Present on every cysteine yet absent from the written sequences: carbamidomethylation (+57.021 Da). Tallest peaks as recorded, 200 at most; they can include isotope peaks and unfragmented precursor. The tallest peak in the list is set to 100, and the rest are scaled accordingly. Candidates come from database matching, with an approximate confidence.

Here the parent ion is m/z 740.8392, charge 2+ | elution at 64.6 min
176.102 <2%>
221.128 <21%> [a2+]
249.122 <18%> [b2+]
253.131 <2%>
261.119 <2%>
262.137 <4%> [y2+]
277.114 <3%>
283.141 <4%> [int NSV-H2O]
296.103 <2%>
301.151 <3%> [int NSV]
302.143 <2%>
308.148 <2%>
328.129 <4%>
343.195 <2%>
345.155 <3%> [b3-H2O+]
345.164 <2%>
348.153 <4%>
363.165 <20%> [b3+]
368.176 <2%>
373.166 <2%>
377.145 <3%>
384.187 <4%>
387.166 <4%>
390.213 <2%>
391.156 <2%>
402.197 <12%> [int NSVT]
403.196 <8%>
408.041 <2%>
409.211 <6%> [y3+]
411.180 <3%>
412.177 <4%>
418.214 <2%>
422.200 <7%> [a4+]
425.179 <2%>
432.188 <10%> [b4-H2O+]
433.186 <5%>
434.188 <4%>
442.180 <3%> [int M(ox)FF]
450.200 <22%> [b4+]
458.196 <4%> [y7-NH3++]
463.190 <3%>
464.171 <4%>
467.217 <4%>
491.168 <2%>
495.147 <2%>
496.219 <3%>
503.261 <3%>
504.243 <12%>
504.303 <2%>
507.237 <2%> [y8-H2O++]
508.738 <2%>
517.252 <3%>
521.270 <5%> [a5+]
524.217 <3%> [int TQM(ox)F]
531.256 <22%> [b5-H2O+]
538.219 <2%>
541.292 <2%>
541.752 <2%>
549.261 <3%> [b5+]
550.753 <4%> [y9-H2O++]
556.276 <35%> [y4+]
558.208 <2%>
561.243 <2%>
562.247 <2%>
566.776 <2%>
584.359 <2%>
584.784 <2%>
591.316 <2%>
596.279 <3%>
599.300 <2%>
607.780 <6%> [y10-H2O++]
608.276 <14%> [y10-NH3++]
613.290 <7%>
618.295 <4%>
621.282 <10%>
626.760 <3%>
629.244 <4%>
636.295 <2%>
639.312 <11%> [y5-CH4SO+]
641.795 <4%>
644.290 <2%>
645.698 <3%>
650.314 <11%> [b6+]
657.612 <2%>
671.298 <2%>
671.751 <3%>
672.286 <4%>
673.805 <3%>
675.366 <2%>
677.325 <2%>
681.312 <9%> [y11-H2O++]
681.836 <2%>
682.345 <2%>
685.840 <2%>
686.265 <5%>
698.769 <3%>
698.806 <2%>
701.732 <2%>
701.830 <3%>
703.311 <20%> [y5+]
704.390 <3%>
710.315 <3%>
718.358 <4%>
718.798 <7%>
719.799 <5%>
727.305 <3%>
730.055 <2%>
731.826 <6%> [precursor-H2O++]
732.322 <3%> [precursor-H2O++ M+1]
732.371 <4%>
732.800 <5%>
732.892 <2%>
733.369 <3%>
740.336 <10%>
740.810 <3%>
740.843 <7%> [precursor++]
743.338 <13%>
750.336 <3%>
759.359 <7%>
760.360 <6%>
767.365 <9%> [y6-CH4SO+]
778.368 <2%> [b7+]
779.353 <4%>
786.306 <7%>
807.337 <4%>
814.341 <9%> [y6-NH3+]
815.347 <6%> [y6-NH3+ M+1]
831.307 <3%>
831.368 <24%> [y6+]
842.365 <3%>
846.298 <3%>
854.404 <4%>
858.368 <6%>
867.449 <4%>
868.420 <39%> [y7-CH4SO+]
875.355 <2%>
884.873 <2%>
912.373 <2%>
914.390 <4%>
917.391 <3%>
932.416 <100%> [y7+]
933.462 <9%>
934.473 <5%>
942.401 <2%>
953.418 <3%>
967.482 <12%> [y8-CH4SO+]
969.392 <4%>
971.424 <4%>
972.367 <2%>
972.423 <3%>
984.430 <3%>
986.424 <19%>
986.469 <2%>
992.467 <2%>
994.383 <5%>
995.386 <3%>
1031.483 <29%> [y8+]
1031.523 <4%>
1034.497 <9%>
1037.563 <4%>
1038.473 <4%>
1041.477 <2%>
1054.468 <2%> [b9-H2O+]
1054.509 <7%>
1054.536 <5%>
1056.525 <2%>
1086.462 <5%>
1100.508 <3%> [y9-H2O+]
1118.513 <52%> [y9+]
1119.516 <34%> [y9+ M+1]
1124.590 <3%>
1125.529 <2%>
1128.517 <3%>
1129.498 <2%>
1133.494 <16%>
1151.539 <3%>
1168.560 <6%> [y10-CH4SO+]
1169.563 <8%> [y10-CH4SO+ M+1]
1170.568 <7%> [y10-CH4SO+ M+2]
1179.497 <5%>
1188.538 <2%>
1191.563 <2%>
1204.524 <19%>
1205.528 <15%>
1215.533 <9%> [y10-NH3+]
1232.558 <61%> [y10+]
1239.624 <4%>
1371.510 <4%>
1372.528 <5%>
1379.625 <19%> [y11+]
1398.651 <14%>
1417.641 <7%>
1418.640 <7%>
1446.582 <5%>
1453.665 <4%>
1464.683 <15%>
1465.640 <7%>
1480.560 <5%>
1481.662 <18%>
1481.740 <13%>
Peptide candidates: {"TFNSVTQM(ox)FFDK": "near certain"}
PTMs: oxidation on M8
Theoretical neutral mass: 1479.6704 Da
Bonds covered: 10 of 11
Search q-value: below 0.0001
Residues whose order the peaks leave open: D11-K12

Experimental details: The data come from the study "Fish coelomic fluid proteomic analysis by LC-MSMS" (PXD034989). Peptides were produced with trypsin as the protease. Mass spectrometer used: timsTOF Pro.